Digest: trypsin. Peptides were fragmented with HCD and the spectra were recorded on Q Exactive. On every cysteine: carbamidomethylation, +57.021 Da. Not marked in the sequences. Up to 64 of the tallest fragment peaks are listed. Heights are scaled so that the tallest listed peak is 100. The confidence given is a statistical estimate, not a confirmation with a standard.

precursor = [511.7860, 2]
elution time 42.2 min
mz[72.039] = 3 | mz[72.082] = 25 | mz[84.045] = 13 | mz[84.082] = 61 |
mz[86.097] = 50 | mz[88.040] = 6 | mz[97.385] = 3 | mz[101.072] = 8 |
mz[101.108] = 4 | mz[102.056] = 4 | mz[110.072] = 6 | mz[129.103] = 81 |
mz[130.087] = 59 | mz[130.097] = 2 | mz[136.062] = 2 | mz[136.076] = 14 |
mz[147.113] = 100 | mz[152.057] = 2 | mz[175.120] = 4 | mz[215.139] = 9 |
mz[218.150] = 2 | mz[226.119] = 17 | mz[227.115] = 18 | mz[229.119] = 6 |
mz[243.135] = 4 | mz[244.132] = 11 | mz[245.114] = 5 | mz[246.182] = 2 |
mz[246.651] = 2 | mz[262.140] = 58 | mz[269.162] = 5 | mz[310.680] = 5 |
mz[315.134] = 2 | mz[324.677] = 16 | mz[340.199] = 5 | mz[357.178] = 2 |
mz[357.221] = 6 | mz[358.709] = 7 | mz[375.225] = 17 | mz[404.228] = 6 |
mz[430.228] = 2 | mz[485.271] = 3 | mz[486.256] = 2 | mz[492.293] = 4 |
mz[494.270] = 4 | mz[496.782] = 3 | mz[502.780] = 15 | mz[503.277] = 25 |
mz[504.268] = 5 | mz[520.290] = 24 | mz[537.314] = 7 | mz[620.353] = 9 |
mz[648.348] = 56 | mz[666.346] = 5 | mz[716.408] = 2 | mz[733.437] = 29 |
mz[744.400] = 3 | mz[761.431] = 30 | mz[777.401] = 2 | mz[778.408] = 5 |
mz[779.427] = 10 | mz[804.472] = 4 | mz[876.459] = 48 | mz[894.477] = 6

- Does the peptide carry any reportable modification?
  Modifications to report: none.

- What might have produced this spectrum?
  SRLYQLDK
Confidence: 99%

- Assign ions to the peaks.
  147.113  y1
262.140  y2
375.225  y3
666.346  y5
779.427  y6
520.290  b4
648.348  b5
324.677  b5++
761.431  b6
876.459  b7
129.103  y1-H2O
130.087  y1-NH3
244.132  y2-H2O
245.114  y2-NH3
485.271  y4-H2O
486.256  y4-NH3
227.115  b2-NH3
340.199  b3-NH3
744.400  b6-NH3
492.293  a4
620.353  a5
733.437  a6
502.780  p-H2O++
229.119  int. LD
357.178  int. QLD
84.045  imm. Q-NH3
84.082  imm. K-NH3
86.097  imm. L/I
88.040  imm. D
101.072  imm. Q
101.108  imm. K
136.076  imm. Y